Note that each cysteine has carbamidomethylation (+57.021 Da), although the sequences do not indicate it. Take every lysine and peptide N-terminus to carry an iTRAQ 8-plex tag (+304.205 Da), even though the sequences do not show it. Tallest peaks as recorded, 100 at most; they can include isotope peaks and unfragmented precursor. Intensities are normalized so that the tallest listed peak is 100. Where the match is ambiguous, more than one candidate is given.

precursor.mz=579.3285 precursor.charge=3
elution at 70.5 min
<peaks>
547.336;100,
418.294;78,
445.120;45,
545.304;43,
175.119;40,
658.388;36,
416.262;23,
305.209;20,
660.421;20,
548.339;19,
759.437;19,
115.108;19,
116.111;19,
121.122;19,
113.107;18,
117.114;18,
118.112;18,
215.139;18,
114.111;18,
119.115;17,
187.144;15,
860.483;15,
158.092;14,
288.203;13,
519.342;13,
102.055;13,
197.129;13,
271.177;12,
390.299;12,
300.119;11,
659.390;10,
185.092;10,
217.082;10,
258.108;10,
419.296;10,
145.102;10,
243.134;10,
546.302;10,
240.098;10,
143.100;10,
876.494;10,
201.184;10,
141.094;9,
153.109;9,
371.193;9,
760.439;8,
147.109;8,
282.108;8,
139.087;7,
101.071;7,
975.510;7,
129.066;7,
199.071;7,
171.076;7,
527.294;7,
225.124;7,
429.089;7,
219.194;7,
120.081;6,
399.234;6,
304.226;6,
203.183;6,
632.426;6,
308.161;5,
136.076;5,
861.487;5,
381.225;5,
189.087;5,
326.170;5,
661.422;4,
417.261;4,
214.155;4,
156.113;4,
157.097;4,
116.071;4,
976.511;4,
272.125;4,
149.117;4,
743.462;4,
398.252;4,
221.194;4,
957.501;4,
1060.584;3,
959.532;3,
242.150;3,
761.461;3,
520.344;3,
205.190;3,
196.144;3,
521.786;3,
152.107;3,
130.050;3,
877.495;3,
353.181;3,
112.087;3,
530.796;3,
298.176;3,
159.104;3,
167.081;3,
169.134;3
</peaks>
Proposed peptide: IELTDTTLEQIR
Certainty: 0.99
Chemical formula: C68[13C]7H130N19[15N]O26; Calculated mass: 1734.9670 Da; Intensity explained: 77%; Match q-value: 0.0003; Order not fixed by the main ion series: none
Labelled peaks:
547.336 → b2
418.294 → b1
545.304 → y4
175.119 → y1
658.388 → y5
416.262 → y3
305.209 → cleaved tag
660.421 → b3
548.339 → b2 isotope
759.437 → y6
115.108 → tag reporter
116.111 → tag reporter
121.122 → tag reporter
113.107 → tag reporter
117.114 → tag reporter
118.112 → tag reporter
215.139 → LT internal
114.111 → tag reporter
119.115 → tag reporter
187.144 → LT-CO internal
860.483 → y7
158.092 → y1-NH3
288.203 → y2
519.342 → a2
102.055 → E immonium
197.129 → LT-H2O internal
271.177 → y2-NH3
390.299 → a1
659.390 → y5 isotope
217.082 → TD internal
258.108 → EQ internal
419.296 → b1 isotope
243.134 → EL internal
546.302 → y4 isotope
240.098 → EQ-H2O internal
876.494 → b5
371.193 → LEQ internal
760.439 → y6 isotope
101.071 → Q immonium
975.510 → y8
199.071 → TD-H2O internal
527.294 → y4-H2O
225.124 → EL-H2O internal
399.234 → y3-NH3
632.426 → a3
861.487 → y7 isotope
189.087 → TD-CO internal
661.422 → b3 isotope
417.261 → y3 isotope
214.155 → QI-CO internal
976.511 → y8 isotope
743.462 → b4-H2O
398.252 → y3-H2O
957.501 → y8-H2O
1060.584 → b7-H2O
959.532 → b6-H2O
242.150 → QI internal
520.344 → a2 isotope
877.495 → b5 isotope
353.181 → LEQ-H2O internal
112.087 → R-NH3 immonium

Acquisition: The biological source of the sample is Rattus rattus. Recorded for this sample: material: INS-1E insulinoma cells; strain: INS-1E. The digesting enzyme was trypsin. The fragmentation method was HCD, and the measurements were made on LTQ Orbitrap Velos.